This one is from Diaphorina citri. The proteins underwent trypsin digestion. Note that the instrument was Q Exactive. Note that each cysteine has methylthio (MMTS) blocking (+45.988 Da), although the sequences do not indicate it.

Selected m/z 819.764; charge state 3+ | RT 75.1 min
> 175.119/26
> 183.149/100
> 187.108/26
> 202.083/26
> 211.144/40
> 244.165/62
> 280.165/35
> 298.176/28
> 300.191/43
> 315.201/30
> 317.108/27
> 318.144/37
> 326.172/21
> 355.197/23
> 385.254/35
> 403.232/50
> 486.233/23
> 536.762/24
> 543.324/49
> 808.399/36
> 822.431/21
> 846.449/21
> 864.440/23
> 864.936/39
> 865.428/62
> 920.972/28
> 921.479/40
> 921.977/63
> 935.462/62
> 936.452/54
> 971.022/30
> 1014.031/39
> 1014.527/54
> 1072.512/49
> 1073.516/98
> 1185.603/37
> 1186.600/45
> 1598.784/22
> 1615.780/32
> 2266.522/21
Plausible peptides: {"YGPLSVLLNSDLIHDYNGTPIR": 0.90}
Chemical formula: C111H173N29O34; Intensity explained: 51%; Bonds covered: 10 of 21; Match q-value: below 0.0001; Order not shown by the fragments: Y1-P3, S5-V6, L8-L12, D15-N17, G18-T19, P20-I21
Fragment annotation:
| m/z | ion |
|---|---|
| 175.119 | y1+ |
| 280.165 | internal PLS-H2O |
| 298.176 | internal PLS |
| 300.191 | internal LSV |
| 317.108 | internal NSD |
| 318.144 | b3+ |
| 355.197 | internal GPLS |
| 385.254 | y3+ |
| 536.762 | y9++ |
| 543.324 | y5+ |
| 864.440 | y15++ |
| 864.936 | y15++ iso1 |
| 920.972 | y16++ |
| 921.479 | y16++ iso1 |
| 921.977 | y16++ iso2 |
| 935.462 | y8+ |
| 1014.031 | y18++ |
| 1014.527 | y18++ iso1 |
| 1072.512 | y9+ |
| 1185.603 | y10+ |
| 1186.600 | y10+ iso1 |